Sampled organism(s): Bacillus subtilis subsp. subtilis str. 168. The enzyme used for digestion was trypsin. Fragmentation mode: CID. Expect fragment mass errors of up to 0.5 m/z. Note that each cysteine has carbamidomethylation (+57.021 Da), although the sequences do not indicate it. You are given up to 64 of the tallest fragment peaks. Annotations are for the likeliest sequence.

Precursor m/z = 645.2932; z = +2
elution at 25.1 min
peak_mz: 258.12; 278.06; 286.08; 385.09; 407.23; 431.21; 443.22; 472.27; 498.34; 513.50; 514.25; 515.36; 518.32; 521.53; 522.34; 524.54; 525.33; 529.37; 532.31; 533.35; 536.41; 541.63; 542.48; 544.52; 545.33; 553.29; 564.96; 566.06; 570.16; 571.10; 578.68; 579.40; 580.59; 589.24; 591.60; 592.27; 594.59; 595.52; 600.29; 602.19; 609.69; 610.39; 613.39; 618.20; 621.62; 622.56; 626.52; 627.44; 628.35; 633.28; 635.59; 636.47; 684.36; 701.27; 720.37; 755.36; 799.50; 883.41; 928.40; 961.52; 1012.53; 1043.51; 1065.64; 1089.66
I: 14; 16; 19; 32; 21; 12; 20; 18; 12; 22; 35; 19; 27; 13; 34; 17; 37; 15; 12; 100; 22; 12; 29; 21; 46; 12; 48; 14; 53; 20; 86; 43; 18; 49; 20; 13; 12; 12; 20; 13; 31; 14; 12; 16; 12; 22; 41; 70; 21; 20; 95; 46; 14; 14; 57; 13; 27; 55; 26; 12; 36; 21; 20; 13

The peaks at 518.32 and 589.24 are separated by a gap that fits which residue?
The two peaks differ by 70.92; this matches alanine (A), residue mass 71.04.

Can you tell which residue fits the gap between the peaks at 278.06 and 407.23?
The match is glutamate (E): gap 129.17, residue mass 129.04.

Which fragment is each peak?
431.21 y4, 518.32 y5 +S, 589.24 y6 +A, 720.37 y7 +M, 883.41 y8 +Y, 1012.53 y9 +E, 278.06 b2 +YN, 407.23 b3 +E, 570.16 b4 +Y, 701.27 b5 +M, 571.10 b4 isotope

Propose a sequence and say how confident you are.
1. YNEYMASINGK, probability 99%

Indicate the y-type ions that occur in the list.
y4, y5, y6, y7, y8 and y9.

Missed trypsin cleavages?
Count: 0.

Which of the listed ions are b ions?
b2, b3, b4 and b5.

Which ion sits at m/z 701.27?
At m/z 701.27: b5, corresponding to the first 5 residues (YNEYM), charge 1+.